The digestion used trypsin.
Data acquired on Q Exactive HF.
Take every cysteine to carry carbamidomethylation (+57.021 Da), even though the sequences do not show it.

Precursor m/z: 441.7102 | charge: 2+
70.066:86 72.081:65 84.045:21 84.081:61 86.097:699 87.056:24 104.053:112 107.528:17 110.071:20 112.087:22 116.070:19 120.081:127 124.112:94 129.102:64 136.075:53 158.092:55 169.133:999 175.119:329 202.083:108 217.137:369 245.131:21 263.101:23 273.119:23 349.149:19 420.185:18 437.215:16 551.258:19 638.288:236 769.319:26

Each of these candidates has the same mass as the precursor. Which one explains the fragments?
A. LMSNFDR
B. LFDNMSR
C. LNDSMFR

Selected: A, LMSNFDR.

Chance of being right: 99%
Interpreted peaks:
* 86.097 = immonium L/I
* 217.137 = a2
* 175.119 = y1
* 638.288 = y5
* 120.081 = immonium F
* 104.053 = immonium M
* 202.083 = int. SN
* 158.092 = y1-NH3
* 769.319 = y6
* 87.056 = immonium N
* 273.119 = y2-NH3
* 263.101 = int. FD
* 112.087 = immonium R-NH3
* 245.131 = b2
* 349.149 = int. SNF
* 551.258 = y4
* 420.185 = y3-NH3
* 437.215 = y3